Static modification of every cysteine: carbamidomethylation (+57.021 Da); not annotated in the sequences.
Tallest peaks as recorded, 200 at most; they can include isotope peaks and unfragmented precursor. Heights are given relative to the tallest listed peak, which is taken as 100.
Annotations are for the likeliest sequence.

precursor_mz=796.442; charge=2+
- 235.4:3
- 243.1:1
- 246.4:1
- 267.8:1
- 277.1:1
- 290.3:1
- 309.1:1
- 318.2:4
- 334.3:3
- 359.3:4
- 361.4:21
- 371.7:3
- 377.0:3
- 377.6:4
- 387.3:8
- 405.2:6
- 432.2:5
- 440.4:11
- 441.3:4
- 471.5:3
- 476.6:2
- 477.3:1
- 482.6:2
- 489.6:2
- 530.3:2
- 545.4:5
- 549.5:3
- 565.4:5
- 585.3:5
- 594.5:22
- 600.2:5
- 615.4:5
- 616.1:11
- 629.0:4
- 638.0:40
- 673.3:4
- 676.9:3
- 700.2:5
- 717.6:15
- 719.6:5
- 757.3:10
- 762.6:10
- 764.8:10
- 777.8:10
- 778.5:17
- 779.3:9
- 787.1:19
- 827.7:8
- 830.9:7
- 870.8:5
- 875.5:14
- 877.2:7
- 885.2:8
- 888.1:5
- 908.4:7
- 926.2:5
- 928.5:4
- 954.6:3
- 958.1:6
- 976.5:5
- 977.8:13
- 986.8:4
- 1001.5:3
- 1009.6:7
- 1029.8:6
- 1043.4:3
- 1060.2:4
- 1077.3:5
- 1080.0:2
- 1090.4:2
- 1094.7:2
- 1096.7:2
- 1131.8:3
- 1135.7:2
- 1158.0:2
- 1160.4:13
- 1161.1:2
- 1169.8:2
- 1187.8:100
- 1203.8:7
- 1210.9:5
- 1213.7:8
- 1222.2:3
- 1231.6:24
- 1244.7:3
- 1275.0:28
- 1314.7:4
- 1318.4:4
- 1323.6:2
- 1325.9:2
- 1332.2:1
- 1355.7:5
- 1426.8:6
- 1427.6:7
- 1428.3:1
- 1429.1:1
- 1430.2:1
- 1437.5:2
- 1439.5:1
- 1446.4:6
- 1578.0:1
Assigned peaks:
  361.4 y3
  545.4 y5
  717.6 y7
  977.8 y9
  1187.8 y11
  594.5 y11^2
  1275.0 y12
  638.0 y12^2
  719.6 y13^2
  318.2 b3
  405.2 b4
  615.4 b6
  762.6 b7
  875.5 b8
  976.5 b9
  1231.6 b12
  387.3 b4-H2O
  1029.8 b10-H2O
  1213.7 b12-H2O
Top hit: (+26)-AGYSPIM(ox)LTALATLK - good, 85%
Modified residues: an acetaldehyde adduct on the N-terminus and oxidation on M7 | Calculated mass: 1590.8691 Da | Cleavages seen: 9 of 14 | Source protein: KN motif and ankyrin repeat domain-containing protein 2 (KANK2, Q63ZY3) | Protein positions: 700-714 | Taxon: Homo sapiens | Precursor neutral mass: 1590.869 Da | Order not fixed by the main ion series: A1-G2, P5-I6, L11-A12, T13-K15

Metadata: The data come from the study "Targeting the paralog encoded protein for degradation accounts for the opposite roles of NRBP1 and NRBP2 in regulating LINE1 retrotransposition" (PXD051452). Biological source: Homo sapiens. Sample details: strain: MCF-7; material: cells; extract: immunoprecipitate, in-gel trypsin digest. Cleavage enzyme: trypsin. MS2 resolution: low (0.5 m/z tolerance).